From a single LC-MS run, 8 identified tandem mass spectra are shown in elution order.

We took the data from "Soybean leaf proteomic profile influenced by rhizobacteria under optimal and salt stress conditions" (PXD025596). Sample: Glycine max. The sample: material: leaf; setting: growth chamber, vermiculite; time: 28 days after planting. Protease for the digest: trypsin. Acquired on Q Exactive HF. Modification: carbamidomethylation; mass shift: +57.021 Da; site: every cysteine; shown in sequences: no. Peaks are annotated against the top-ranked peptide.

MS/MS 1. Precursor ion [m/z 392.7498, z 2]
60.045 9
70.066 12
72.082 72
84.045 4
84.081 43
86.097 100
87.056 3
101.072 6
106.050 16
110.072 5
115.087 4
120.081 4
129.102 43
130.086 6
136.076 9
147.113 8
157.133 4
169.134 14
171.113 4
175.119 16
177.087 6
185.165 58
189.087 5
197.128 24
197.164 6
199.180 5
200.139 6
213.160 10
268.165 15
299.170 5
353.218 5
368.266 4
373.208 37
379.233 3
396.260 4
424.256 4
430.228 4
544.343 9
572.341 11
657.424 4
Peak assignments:
106.050: y1 +S
177.087: y2 +A
373.208: y4 +PV
572.341: y6 +AK
213.160: b2 +VI
185.165: a2
169.134: int PV-CO
171.113: int VA
197.128: int PV
200.139: int AK
268.165: int PVA
396.260: int AKPV
60.045: immonium S
70.066: immonium P
72.082: immonium V
84.081: immonium K-NH3
86.097: immonium L/I
Match: VIAKPVAS (0.90)
Formula: C36H65N9O10; Calculated monoisotopic mass: 783.4854 Da; Explained intensity: 73%; Order taken from the database: V1-I2, A3-K4, P5-V6

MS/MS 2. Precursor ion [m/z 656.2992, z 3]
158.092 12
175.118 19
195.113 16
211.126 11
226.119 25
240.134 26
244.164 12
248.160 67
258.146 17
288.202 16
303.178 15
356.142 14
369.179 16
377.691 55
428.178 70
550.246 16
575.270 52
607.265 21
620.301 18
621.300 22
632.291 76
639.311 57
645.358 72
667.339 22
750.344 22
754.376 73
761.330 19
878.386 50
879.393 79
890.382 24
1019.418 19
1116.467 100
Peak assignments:
248.160: y2 +TK
575.270: y5 +PDD
632.291: y6 +G
761.330: y7 +E
890.382: y8 +E
1019.418: y9 +E
1116.467: y10 +P
607.265: y11(2+) +P
754.376: b7
377.691: b7(2+)
639.311: b6-H2O
369.179: b7-NH3(2+)
195.113: int PP
226.119: int PQ
428.178: int PQSD
Match: KTPQSDPPPEEEGPDDTK (0.90)
Formula: C82H127N21O35; Calculated monoisotopic mass: 1965.8803 Da; Explained intensity: 61%; Source protein: Temperature-induced lipocalin (TIL, Q38JD2); Order taken from the database: K1-P7, P14-D16, T17-K18

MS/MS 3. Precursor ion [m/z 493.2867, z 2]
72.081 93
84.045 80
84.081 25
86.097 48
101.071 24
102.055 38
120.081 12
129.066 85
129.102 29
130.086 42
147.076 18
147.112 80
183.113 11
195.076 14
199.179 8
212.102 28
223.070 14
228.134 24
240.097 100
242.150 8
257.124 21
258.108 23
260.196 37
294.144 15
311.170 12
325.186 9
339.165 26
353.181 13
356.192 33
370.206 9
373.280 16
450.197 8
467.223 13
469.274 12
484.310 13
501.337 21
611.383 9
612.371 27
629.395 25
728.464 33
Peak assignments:
147.112: y1 +K
260.196: y2 +I
373.280: y3 +I
501.337: y4 +Q
629.395: y5 +Q
728.464: y6 +V
258.108: b2 +EQ
129.102: y1-H2O
130.086: y1-NH3
484.310: y4-NH3
612.371: y5-NH3
240.097: b2-H2O
339.165: b3-H2O
467.223: b4-H2O
102.055: a1
228.134: int QV
242.150: int QI
257.124: int QQ
356.192: int QVQ
370.206: int QQI
469.274: int VQQI
72.081: immonium V
84.045: immonium E-H2O
84.081: immonium K-NH3
86.097: immonium L/I
101.071: immonium Q
Match: EQVQQIIK (0.99)
Formula: C43H76N12O14; Calculated monoisotopic mass: 984.5604 Da; Explained intensity: 78%; Order taken from the database: E1-Q2

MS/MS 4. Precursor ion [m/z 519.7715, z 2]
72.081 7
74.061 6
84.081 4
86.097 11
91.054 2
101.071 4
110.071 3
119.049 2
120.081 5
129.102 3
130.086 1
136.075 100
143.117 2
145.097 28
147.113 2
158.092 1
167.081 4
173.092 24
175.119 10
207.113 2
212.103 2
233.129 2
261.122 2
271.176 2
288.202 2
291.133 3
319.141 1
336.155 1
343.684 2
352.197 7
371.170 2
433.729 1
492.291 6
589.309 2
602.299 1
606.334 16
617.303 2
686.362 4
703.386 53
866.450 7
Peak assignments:
175.119: y1 +R
288.202: y2 +I
492.291: y4 +GF
606.334: y5 +N
703.386: y6 +P
352.197: y6(2+)
866.450: y7 +Y
433.729: y7(2+)
173.092: b2 +TA
336.155: b3 +Y
158.092: y1-NH3
271.176: y2-NH3
589.309: y5-NH3
686.362: y6-NH3
343.684: y6-NH3(2+)
74.061: a1
145.097: a2
212.103: int PN
233.129: int YP-CO
261.122: int YP
319.141: int NGF
86.097: immonium L/I
120.081: immonium F
136.075: immonium Y
Match: TAYPNGFIR (0.99)
Formula: C48H71N13O13; Calculated monoisotopic mass: 1037.5294 Da; Explained intensity: 87%; Order taken from the database: T1-A2, G6-F7

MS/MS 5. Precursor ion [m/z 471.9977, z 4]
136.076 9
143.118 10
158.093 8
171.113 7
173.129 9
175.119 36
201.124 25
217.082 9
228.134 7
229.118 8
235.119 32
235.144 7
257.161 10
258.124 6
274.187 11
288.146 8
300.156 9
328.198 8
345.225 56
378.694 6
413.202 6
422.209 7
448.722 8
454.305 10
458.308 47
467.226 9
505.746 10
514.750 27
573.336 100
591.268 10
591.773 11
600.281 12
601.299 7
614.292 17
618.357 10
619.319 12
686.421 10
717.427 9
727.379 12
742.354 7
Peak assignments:
175.119: y1 +R
274.187: y2 +V
345.225: y3 +A
458.308: y4 +I
573.336: y5 +D
686.421: y6 +L
235.119: b2 +HP
619.319: b6
378.694: b7(2+) +H
422.209: b8(2+) +S
514.750: b10(2+) +AN
600.281: b12(2+) +NG
158.093: y1-NH3
257.161: y2-NH3
328.198: y3-NH3
288.146: b3-H2O
413.202: b8-H2O(2+)
448.722: b9-H2O(2+)
505.746: b10-H2O(2+)
591.773: b12-NH3(2+)
143.118: int GL-CO
171.113: int GL
201.124: int LD-CO
229.118: int LD
300.156: int DIA
Match: HPAELAHSANNGLDIAVR (0.99)
Formula: C80H129N27O26; Calculated monoisotopic mass: 1883.9602 Da; Explained intensity: 78%; Order taken from the database: H1-P2, A3-A6, A9-N10, N11-G12

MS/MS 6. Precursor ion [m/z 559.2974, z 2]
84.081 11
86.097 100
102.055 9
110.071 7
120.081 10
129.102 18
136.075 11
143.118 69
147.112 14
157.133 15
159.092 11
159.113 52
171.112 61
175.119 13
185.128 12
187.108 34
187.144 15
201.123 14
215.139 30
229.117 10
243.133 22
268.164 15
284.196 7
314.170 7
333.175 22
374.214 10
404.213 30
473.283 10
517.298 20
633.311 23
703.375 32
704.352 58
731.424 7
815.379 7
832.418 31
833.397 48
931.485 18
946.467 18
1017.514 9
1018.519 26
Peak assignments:
147.112: y1 +K
333.175: y3 +GE
404.213: y4 +A
517.298: y5 +L
703.375: y6 +W
832.418: y7 +E
931.485: y8 +V
1018.519: y9 +S
187.108: b2 +VS
129.102: y1-H2O
268.164: b3-H2O
159.113: a2
157.133: int LA-CO
185.128: int LA
201.123: int VE-CO
229.117: int VE
84.081: immonium K-NH3
86.097: immonium L/I
102.055: immonium E
159.092: immonium W
Match: VSVEWLAGEK (0.99)
Formula: C51H80N12O16; Calculated monoisotopic mass: 1116.5815 Da; Explained intensity: 53%; Order taken from the database: G8-E9
Apparently also in the isolation window: VALEACVQAR [z=2] - b2 171.112, y1 175.119, b3 284.196, y3 374.214, y4 473.283, y5 633.311, y6 704.352, y7 833.397, y9 1017.514

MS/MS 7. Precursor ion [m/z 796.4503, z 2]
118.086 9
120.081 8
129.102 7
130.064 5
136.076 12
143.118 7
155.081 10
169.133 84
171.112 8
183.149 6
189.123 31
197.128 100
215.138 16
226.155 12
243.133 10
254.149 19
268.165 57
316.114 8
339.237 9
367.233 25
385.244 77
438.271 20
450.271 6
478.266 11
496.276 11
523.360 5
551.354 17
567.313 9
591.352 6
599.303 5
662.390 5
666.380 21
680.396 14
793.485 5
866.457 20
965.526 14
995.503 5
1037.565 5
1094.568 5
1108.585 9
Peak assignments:
118.086: y1 +V
189.123: y2 +A
385.244: y4 +PV
243.133: b2 +EL
496.276: b5 +PGV
680.396: b7 +LA
793.485: b8 +L
1108.585: b11 +DEA
171.112: y2-H2O
367.233: y4-H2O
666.380: y7-H2O
965.526: y10-H2O
478.266: b5-H2O
591.352: b6-H2O
662.390: b7-H2O
215.138: a2
254.149: int PGV
268.165: int LPG
316.114: int DEA
438.271: int PGVLA
551.354: int PGVLAL
Match: ELPGVLALDEAVPVAV (0.99)
Formula: C73H122N16O23; Calculated monoisotopic mass: 1590.8869 Da; Explained intensity: 55%; Order taken from the database: E1-L2, P3-V5, L6-A7, D9-A11, P13-V14

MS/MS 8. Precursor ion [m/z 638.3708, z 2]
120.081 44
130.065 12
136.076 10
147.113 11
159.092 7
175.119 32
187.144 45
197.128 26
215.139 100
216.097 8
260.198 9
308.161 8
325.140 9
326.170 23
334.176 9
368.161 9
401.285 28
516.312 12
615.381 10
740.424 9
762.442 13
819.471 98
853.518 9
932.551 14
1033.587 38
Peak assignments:
175.119: y1 +R
401.285: y3 +LL
516.312: y4 +D
615.381: y5 +V
762.442: y6 +F
819.471: y7 +G
932.551: y8 +L
1033.587: y9 +T
326.170: b3-H2O
215.139: a2
120.081: immonium F
Match: EITLGFVDLLR (0.99)
Formula: C59H98N14O17; Calculated monoisotopic mass: 1274.7234 Da; Explained intensity: 69%; Source protein: Ribulose bisphosphate carboxylase large chain (rbcL, P27066); Order taken from the database: E1-I2